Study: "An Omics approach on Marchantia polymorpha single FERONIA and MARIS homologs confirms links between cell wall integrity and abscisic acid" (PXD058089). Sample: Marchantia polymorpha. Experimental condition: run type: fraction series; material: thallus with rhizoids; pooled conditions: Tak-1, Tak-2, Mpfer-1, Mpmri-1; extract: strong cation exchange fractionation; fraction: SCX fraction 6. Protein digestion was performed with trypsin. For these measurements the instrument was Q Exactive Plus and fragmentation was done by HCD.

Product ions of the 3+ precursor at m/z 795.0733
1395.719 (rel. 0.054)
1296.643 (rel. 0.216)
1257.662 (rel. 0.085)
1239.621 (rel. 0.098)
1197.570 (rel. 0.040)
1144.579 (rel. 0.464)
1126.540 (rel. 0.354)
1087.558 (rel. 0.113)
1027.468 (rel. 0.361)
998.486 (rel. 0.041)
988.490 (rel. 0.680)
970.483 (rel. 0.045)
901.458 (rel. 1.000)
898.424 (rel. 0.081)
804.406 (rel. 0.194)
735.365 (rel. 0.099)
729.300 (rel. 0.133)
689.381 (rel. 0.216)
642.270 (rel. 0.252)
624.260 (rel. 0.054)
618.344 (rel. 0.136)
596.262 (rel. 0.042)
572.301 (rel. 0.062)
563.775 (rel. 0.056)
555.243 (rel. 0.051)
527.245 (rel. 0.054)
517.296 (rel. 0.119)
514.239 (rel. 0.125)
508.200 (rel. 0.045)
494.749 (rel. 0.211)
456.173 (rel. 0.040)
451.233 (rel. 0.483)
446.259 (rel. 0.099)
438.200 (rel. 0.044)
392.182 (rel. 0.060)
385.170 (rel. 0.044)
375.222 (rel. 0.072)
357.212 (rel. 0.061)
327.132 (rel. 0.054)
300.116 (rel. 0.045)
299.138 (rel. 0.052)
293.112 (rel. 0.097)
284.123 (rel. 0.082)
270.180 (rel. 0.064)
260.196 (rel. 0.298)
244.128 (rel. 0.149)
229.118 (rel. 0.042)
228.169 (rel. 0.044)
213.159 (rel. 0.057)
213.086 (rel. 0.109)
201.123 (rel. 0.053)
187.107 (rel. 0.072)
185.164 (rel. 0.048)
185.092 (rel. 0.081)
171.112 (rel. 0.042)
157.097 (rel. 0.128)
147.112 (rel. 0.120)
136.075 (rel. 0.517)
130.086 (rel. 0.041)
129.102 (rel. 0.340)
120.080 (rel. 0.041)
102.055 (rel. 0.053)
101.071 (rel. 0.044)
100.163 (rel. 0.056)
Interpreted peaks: 147.11 is y1 +K | 260.20 is y2 +I | 375.22 is y3 +D | 446.26 is y4 +A | 517.30 is y5 +A | 618.34 is y6 +T | 689.38 is y7 +A | 804.41 is y8 +D | 901.46 is y9 +P | 451.23 is y9^2+ | 988.49 is y10 +S | 494.75 is y10^2+ | 1087.56 is y11 +V | 1144.58 is y12 +G | 1257.66 is y13 +L | 970.48 is y18^2+ | 228.17 is b2 +VK | 572.30 is b5 +DTQ | 735.37 is b6 +Y | 898.42 is b7 +Y | 1027.47 is b8 +E | 514.24 is b8^2+ | 1126.54 is b9 +V | 563.78 is b9^2+ | 1239.62 is b10 +L | 1296.64 is b11 +G | 1395.72 is b12 +V | 129.10 is y1-H2O | 130.09 is y1-NH3 | 357.21 is y3-H2O | 157.10 is int(GV) | 171.11 is int(LG) | 185.09 is int(SP) | 185.16 is int(VL-CO) | 187.11 is int(VS) | 201.12 is int(EV-CO) | 213.09 is int(PD) | 213.16 is int(VL) | 229.12 is int(EV) | 244.13 is int(KD) | 270.18 is int(VLG) | 284.12 is int(PDA) | 293.11 is int(YE) | 299.14 is int(YY-CO) | 300.12 is int(SPD) | 327.13 is int(YY) | 385.17 is int(PDAT) | 392.18 is int(YEV) | 456.17 is int(YYE) | 508.20 is int(DTQY) | 527.25 is int(PDATAA) | 555.24 is int(YYEV) | 101.07 is imm(Q) | 102.06 is imm(E) | 136.08 is imm(Y)
Call: VKDTQYYEVLGVSPDATAADIK
Certainty: 99%
Formula: C106H167N25O37; Calculated mass: 2382.1955 Da; Precursor mass error: +1.1 ppm; Backbone bonds with an ion: 19 of 21; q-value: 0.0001; From protein: J domain-containing protein (AXG93_684s1160, A0A176W703); Protein's organism: Marchantia polymorpha